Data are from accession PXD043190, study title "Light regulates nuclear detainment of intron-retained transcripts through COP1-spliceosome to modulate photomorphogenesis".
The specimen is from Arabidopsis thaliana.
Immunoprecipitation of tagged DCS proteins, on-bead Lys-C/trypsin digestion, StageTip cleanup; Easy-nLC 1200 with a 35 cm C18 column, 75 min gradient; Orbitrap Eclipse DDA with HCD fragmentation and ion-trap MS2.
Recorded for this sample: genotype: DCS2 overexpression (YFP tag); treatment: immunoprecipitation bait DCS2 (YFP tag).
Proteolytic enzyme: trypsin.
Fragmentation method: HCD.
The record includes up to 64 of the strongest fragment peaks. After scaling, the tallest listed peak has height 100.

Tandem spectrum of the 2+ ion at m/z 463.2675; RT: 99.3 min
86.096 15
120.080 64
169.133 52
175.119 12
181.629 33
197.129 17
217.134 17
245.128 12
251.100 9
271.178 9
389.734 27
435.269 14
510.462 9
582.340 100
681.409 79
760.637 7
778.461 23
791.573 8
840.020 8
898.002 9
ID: FPVFFIR [highly likely, 95%]
Formula: C49H68N10O8; Matched intensity: 84%; Bonds covered: 5 of 6; Measured neutral mass: 924.520 Da
Peak labels: 175.12 [y1+]; 435.27 [y3+]; 582.34 [y4+]; 681.41 [y5+]; 778.46 [y6+]; 389.73 [y6++]; 245.13 [b2+]; 271.18 [y2-NH3+]; 217.13 [a2+]; 169.13 [internal PV-CO]; 197.13 [internal PV]; 86.10 [imm L/I]; 120.08 [imm F]